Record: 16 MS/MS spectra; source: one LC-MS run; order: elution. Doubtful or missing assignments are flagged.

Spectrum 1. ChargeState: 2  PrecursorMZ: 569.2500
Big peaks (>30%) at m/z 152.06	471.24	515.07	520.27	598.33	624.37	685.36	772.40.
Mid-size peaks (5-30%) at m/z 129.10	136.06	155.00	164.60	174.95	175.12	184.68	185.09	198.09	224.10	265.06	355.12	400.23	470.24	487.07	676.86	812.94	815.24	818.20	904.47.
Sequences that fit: {"S(ph)PTSSPTPQR": "80%", "SPT(ph)SSPTPQR": "15%"}
Too few site-determining ions to place the modification firmly.
Protein match: Dynamin-1 (Dnm1, P39053)
Peak identities under the best match: {"520.27": "parent-H3PO4 2+", "598.33": "y5", "685.36": "y6", "772.40": "y7", "175.12": "y1", "400.23": "y3", "185.09": "int SP", "265.06": "b2"}

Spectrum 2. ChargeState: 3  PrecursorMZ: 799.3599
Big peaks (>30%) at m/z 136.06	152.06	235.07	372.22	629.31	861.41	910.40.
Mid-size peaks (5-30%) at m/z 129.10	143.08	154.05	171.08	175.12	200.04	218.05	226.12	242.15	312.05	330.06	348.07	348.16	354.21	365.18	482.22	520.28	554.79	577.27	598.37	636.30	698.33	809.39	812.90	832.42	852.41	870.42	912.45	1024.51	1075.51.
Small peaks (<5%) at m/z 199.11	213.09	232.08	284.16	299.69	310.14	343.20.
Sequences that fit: {"SM(ox)LQTPPDQNLSGSKS(ph)PC(cam)PQK": "85%"}
Formula: C95H159N28O38PS2; Matched intensity: 48%; Cleavages seen: 5 of 20; Protein match: Serine/arginine repetitive matrix protein 2 (Srrm2, Q8BTI8)
Peak identities: {"861.41": "y16-H3PO4 2+", "235.07": "b2", "910.40": "y16 2+", "629.31": "y5", "372.22": "y3", "348.16": "b3", "698.33": "y6-H3PO4", "226.12": "int PQ", "171.08": "b2-CH4SO", "129.10": "y1-H2O", "242.15": "int LQ", "577.27": "b5", "354.21": "y3-H2O", "284.16": "b3-CH4SO", "213.09": "int PD", "310.14": "int PPD", "343.20": "int LQT", "199.11": "int TP"}

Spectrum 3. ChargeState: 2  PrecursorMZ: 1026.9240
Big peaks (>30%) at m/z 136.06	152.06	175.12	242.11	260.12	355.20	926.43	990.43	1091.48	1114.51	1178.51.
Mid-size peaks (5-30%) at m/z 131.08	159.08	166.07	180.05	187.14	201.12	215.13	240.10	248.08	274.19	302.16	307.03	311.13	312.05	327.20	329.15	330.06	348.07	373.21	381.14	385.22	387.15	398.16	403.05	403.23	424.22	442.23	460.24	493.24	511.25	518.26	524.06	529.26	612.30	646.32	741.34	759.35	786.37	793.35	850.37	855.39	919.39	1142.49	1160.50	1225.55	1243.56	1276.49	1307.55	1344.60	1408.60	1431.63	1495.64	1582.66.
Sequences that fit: {"SATLSSTESTAS(ph)GM(ox)QDEVR": "99%"}
Formula: C76H130N23O39PS; Matched intensity: 54%; Cleavages seen: 12 of 18; Protein match: A-kinase anchor protein 12 (Akap12, Q9WTQ5)
Peak identities: {"242.11": "b3-H2O", "260.12": "b3", "1178.51": "y11-H3PO4", "990.43": "y9-H3PO4", "355.20": "b4-H2O", "1091.48": "y10-H3PO4", "175.12": "y1", "850.37": "y7", "1582.66": "y15-H3PO4", "1495.64": "y14-H3PO4", "403.23": "y3", "1307.55": "y12-H3PO4", "1408.60": "y13-H3PO4", "274.19": "y2", "919.39": "y8-H3PO4", "786.37": "y7-CH4SO", "442.23": "b5-H2O", "518.26": "y4", "646.32": "y5", "159.08": "b2", "1276.49": "y11", "460.24": "b5", "373.21": "b4", "131.08": "a2", "793.35": "y6", "759.35": "b8-H2O", "529.26": "b6-H2O", "385.22": "y3-H2O", "201.12": "int LS"}

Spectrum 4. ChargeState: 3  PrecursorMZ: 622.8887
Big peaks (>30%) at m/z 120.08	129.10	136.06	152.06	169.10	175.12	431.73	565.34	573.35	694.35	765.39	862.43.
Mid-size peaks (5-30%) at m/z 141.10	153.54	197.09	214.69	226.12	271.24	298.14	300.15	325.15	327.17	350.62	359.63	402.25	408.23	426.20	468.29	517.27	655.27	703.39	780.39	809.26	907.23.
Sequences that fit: {"GS(ph)HC(cam)S(ph)GSGDPAEYNLR": "30%", "GS(ph)HC(cam)SGS(ph)GDPAEYNLR": "30%", "GSHC(cam)S(ph)GS(ph)GDPAEYNLR": "30%"}
Too few site-determining ions to place the modification firmly.
Peak identities under the best match: {"694.35": "y5", "765.39": "y6", "862.43": "y7", "175.12": "y1", "431.73": "y7 2+", "169.10": "int PA", "141.10": "int PA-CO", "907.23": "b9-H3PO4", "402.25": "y3", "298.14": "int PAE"}

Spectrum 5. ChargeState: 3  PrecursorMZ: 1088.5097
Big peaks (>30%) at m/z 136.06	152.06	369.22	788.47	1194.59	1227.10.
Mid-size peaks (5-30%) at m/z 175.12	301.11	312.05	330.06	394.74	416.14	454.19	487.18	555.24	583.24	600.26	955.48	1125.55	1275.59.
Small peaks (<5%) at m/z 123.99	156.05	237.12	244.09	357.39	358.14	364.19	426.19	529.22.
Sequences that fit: {"IADGNEITTGTM(ox)VSSIDSEKQDS(ph)PPPKPPR": "55%"}
Peak identities: {"788.47": "y7", "1227.10": "y23-H3PO4 2+", "369.22": "y3", "955.48": "y8", "583.24": "b6-NH3", "416.14": "int DGNE", "394.74": "y7 2+", "454.19": "b5-NH3", "301.11": "int GNE", "600.26": "b6", "175.12": "y1", "244.09": "int NE", "358.14": "int ADGN"}

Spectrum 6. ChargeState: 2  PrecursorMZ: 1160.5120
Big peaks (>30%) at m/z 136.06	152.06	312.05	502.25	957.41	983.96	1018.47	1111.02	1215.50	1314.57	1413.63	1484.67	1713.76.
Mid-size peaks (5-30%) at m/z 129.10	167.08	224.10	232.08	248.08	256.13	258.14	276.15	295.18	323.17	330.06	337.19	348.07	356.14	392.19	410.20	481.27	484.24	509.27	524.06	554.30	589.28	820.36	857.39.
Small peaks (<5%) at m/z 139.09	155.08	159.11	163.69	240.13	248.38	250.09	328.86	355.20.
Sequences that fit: {"SVS(ph)PGVTQAVVEEHC(cam)ASPEEK": "98%"}
Formula: C93H151N26O39PS; Matched intensity: 60%; Cleavages seen: 11 of 20; Protein match: Microtubule-associated protein 1B (Map1b, P14873)
Peak identities: {"983.96": "y18 2+", "1018.47": "y19-H3PO4 2+", "1314.57": "y11", "1713.76": "y15", "502.25": "y4", "1413.63": "y12", "1484.67": "y13", "957.41": "y8", "1215.50": "y10", "509.27": "b6-H3PO4", "820.36": "y7", "857.39": "y15 2+", "589.28": "y5", "129.10": "y1-H2O", "276.15": "y2", "410.20": "b5-H3PO4", "484.24": "y4-H2O", "258.14": "y2-H2O", "554.30": "int PGVTQA", "256.13": "b3-H3PO4", "356.14": "int PEE", "159.11": "a2", "155.08": "int PG"}

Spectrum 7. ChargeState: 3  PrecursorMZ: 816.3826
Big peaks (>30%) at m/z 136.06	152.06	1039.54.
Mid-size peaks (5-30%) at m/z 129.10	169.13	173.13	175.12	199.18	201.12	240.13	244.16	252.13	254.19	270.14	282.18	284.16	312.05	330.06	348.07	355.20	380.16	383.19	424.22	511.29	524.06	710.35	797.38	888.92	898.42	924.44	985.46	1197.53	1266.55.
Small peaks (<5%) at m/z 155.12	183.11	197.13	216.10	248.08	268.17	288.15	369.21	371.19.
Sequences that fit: {"LSSLTAPVGEKS(ph)PDSTSPSYSTR": "99%"}
Formula: C100H164N27O42P; Matched intensity: 39%; Cleavages seen: 8 of 22; Protein match: Trafficking protein particle complex subunit 12 (Trappc12, Q8K2L8)
Peak identities: {"1197.53": "y11", "1266.55": "y12-H3PO4", "888.92": "y17-H3PO4 2+", "710.35": "y6", "270.14": "b3-H2O", "985.46": "y9", "924.44": "y18-H3PO4 2+", "511.29": "int PVGEK", "797.38": "y7", "173.13": "a2", "383.19": "int PVGE", "898.42": "y8", "201.12": "b2", "175.12": "y1", "183.11": "b2-H2O", "369.21": "int TAPV", "288.15": "b3", "268.17": "int APV"}

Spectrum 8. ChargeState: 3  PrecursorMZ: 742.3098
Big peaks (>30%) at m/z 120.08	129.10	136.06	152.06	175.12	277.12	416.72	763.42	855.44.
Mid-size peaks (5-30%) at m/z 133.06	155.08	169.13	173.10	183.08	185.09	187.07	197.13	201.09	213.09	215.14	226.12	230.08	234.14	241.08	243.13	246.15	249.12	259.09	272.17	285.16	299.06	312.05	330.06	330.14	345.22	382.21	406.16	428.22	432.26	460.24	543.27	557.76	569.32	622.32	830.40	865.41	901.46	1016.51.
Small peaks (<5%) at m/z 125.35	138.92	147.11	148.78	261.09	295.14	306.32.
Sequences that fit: {"EAFEEMEGTSPSS(ph)PPHSVAR": "85%", "EAFEEMEGTSPS(ph)SPPHSVAR": "10%"}
Too few site-determining ions to place the modification firmly.
Formula: C90H138N25O37PS; Matched intensity: 38%; Cleavages seen: 8 of 19; Protein match: Tensin-1 (Tns1, E9Q0S6)
Peak identities under the best match: {"763.42": "y7", "120.08": "Imm-F", "416.72": "y8-H3PO4 2+", "175.12": "y1", "201.09": "b2", "406.16": "int FEE", "557.76": "y10 2+", "1016.51": "y10-H3PO4", "432.26": "y4", "330.14": "b3-H2O", "460.24": "y9-H3PO4 2+", "382.21": "y7 2+", "569.32": "y5", "345.22": "y3", "285.16": "y5 2+", "183.08": "b2-H2O", "246.15": "y2"}

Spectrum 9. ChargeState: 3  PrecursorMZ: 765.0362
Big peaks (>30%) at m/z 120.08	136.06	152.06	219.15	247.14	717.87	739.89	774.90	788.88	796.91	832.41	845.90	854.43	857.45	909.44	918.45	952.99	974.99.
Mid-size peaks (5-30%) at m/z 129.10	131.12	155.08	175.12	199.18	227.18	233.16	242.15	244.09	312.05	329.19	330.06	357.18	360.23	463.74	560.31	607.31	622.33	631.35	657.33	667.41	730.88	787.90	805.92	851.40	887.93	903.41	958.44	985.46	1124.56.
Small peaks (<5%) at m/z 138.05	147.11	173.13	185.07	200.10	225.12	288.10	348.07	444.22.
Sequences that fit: {"VFLQDNPTRPTS(ph)PEAGNTLR": "98%"}
Formula: C95H154N29O35P; Matched intensity: 57%; Cleavages seen: 9 of 19; Protein match: Anaphase-promoting complex subunit 2 (Anapc2, Q8BZQ7)
Peak identities: {"247.14": "b2", "219.15": "a2", "857.45": "y8", "739.89": "y14-H3PO4 2+", "796.91": "y15-H3PO4 2+", "120.08": "Imm-F", "854.43": "y16-H3PO4 2+", "974.99": "y18-H3PO4 2+", "788.88": "y14 2+", "845.90": "y15 2+", "918.45": "y17-H3PO4 2+", "631.35": "y6", "958.44": "y17-H2O 2+", "903.41": "y16 2+", "175.12": "y1", "560.31": "y5", "242.15": "int LQ", "463.74": "y9-H3PO4 2+", "360.23": "b3", "1124.56": "y11-H3PO4", "244.09": "int QD", "357.18": "int LQD"}

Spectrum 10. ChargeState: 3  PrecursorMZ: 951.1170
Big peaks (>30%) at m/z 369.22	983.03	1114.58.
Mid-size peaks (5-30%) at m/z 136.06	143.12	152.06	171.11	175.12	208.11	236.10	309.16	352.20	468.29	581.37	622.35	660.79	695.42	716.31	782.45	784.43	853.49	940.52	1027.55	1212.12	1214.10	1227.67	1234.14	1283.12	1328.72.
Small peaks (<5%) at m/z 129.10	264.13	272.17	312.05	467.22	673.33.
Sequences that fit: {"AVSS(ph)PPTS(ph)PRPGSAATISSSASNIVPPR": "80%", "AVS(ph)SPPTS(ph)PRPGSAATISSSASNIVPPR": "15%"}
Too few site-determining ions to place the modification firmly.
Protein match: Signal recognition particle subunit SRP72 (Srp72, F8VQC1)
Peak identities under the best match: {"369.22": "y3", "1114.58": "y11", "983.03": "y20 2+", "143.12": "a2", "1027.55": "y10", "782.45": "y7", "940.52": "y9", "175.12": "y1", "853.49": "y8", "468.29": "y4", "1214.10": "y24 2+", "171.11": "b2", "1227.67": "y12", "695.42": "y6", "1328.72": "y13", "716.31": "int PPTS(ph)PR", "581.37": "y5", "352.20": "y3-NH3", "272.17": "y2"}

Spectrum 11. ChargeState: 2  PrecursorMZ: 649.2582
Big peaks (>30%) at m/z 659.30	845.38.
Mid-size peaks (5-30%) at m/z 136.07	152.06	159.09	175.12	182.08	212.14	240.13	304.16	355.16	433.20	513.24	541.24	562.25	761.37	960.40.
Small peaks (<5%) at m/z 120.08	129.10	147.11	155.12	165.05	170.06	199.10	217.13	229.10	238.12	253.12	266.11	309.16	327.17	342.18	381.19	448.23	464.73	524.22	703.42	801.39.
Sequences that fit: {"GS(ph)LDWPEEER": "99%"}
Formula: C52H77N14O23P; Matched intensity: 62%; Cleavages seen: 7 of 9; Protein match: Centrosomal protein of 170 kDa protein B (Cep170b, Q80U49)
Peak identities: {"659.30": "y5", "845.38": "y6", "355.16": "b4-H3PO4", "960.40": "y7", "304.16": "y2", "240.13": "b3-H3PO4", "175.12": "y1", "541.24": "b5-H3PO4", "159.09": "Imm-W", "433.20": "y3", "562.25": "y4"}

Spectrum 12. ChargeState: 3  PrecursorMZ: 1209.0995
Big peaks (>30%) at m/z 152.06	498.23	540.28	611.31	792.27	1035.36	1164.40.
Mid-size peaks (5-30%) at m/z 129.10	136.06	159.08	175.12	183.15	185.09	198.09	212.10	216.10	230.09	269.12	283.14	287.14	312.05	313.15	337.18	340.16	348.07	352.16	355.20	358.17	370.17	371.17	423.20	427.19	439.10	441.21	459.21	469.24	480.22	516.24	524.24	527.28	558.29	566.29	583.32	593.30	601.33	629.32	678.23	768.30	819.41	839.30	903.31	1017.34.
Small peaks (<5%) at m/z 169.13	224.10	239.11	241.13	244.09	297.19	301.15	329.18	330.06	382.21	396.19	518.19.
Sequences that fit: {"GASAATGIPLES(ph)DEDS(ph)NDNDNDLENENC(cam)M(ox)HTN": "90%"}
Formula: C133H207N41O70P2S2; Matched intensity: 54%; Cleavages seen: 12 of 31; Protein match: Ubiquitin carboxyl-terminal hydrolase 15 (Usp15, Q8R5H1)
Peak identities: {"611.31": "b8-H2O", "498.23": "b7-H2O", "1035.36": "y8", "792.27": "y6", "1164.40": "y9", "269.12": "b4-H2O", "629.32": "b8", "678.23": "y5", "516.24": "b7", "903.31": "y7-H2O", "601.33": "a8", "198.09": "b3-H2O", "287.14": "b4", "441.21": "b6-H2O", "216.10": "b3", "371.17": "y3", "1017.34": "y8-H2O", "340.16": "b5-H2O", "159.08": "int AS", "358.17": "b5", "459.21": "b6", "301.15": "int ASAA", "239.11": "int HT", "518.19": "y4", "244.09": "int EN"}

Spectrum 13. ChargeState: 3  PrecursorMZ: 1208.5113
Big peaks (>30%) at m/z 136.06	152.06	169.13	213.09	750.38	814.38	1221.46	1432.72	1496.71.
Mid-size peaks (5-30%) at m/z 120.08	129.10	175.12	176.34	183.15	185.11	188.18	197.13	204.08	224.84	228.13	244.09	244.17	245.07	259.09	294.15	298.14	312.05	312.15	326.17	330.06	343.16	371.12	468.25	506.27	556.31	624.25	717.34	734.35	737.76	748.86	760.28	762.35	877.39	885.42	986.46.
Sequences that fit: {"LERS(ph)PVDES(ph)GDEVQDPDVPVENATAPFFEM(ox)K": "90%"}
Formula: C149H229N37O62P2S; Matched intensity: 46%; Cleavages seen: 8 of 30
Peak identities: {"814.38": "y6", "750.38": "y6-CH4SO", "1496.71": "y13", "1432.72": "y13-CH4SO", "748.86": "y13 2+", "986.46": "y8", "762.35": "b6", "877.39": "b7", "326.17": "int PVE", "312.15": "int PVD", "294.15": "y2", "885.42": "y7", "737.76": "b12 2+", "468.25": "b4-H3PO4", "624.25": "b11-H3PO4 2+", "129.10": "y1-H2O", "120.08": "Imm-F"}

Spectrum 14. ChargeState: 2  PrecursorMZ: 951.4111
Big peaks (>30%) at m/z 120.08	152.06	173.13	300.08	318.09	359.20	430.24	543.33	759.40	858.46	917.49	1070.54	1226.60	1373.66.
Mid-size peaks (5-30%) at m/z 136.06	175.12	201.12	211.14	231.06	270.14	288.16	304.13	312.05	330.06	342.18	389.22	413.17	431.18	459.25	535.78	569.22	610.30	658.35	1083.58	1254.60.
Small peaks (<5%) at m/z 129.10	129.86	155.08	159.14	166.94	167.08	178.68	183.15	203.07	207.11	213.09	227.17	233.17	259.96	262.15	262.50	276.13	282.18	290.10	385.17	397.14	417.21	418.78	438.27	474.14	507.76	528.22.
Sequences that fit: {"DDSIFSS(ph)PDVTDIAPSR": "50%", "DDSIFS(ph)SPDVTDIAPSR": "45%"}
Too few site-determining ions to place the modification firmly.
Protein match: DNA repair protein XRCC4 (Xrcc4, Q924T3)
Peak identities under the best match: {"1070.54": "y10", "1373.66": "y13-H3PO4", "430.24": "y4", "359.20": "y3", "300.08": "b3-H2O", "318.09": "b3", "759.40": "y7", "543.33": "y5", "173.13": "int SI-CO", "120.08": "Imm-F", "1226.60": "y12-H3PO4", "858.46": "y8", "201.12": "int SI", "231.06": "b2", "658.35": "y6", "413.17": "b4-H2O", "175.12": "y1", "535.78": "y10 2+", "342.18": "y3-NH3", "431.18": "b4", "213.09": "int PD", "203.07": "a2", "290.10": "a3", "262.15": "y2", "282.18": "int IAP"}

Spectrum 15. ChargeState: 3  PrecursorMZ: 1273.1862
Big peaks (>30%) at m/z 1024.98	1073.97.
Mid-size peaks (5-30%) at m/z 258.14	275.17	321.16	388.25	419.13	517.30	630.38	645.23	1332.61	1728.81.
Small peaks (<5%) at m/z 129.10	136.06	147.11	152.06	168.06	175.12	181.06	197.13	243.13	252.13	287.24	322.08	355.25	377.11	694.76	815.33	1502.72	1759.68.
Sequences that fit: {"VENM(ox)DIS(ph)DEEDGGALPPGS(ph)PEGLEEDEAELELQK": "90%"}
Formula: C151H239N37O72P2S; Matched intensity: 85%; Cleavages seen: 9 of 33; Protein match: U4/U6.U5 tri-snRNP-associated protein 1 (Sart1, Q9Z315)
Peak identities: {"1073.97": "y19 2+", "1024.98": "y19-H3PO4 2+", "1728.81": "y15", "388.25": "y3", "517.30": "y4", "275.17": "y2", "419.13": "int PPGS(ph)", "630.38": "y5", "645.23": "int PPGS(ph)PE", "1332.61": "y11", "258.14": "y2-NH3", "243.13": "int LE", "1502.72": "y13", "147.11": "y1", "129.10": "y1-H2O", "322.08": "int PGS(ph)", "252.13": "int PPG", "377.11": "int NM(ox)D"}

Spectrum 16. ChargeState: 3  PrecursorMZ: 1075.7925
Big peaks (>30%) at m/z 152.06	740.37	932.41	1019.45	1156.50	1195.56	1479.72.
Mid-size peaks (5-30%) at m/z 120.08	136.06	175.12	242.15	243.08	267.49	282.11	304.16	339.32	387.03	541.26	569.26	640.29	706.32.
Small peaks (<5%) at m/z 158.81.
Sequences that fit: {"STDS(ph)PVAGS(ph)EDDLVAAAPLLHSPEWSEER": "70%", "S(ph)TDSPVAGS(ph)EDDLVAAAPLLHSPEWSEER": "15%", "ST(ph)DSPVAGS(ph)EDDLVAAAPLLHSPEWSEER": "5%"}
Too few site-determining ions to place the modification firmly.
Protein match: Protein bicaudal C homolog 1 (Bicc1, Q99MQ1)
Peak identities under the best match: {"1479.72": "y12", "1195.56": "y22-H3PO4 2+", "932.41": "y7", "1156.50": "y9", "1019.45": "y8", "740.37": "y12 2+", "569.26": "b6-H3PO4", "640.29": "b7-H3PO4", "304.16": "y2", "706.32": "y5", "175.12": "y1", "242.15": "int VAA"}

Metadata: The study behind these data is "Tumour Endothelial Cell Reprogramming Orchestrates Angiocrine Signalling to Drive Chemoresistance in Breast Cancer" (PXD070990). The sample under study is from Mus musculus. Cells lysed in 8 M urea, reduced, alkylated, trypsin-bead digested, C18 desalted; phosphopeptides enriched with TiO2; label-free LC-MS/MS on Q Exactive, Mascot search, Pescal quantification. Sample details: strain: MMTV-PyMT tumour-derived cancer cells; material: cultured tumour epithelial cells; time: 2 days; extract: phosphopeptides (TiO2 enrichment). The peptides come from proteins digested with trypsin. The instrument in this experiment was Q Exactive.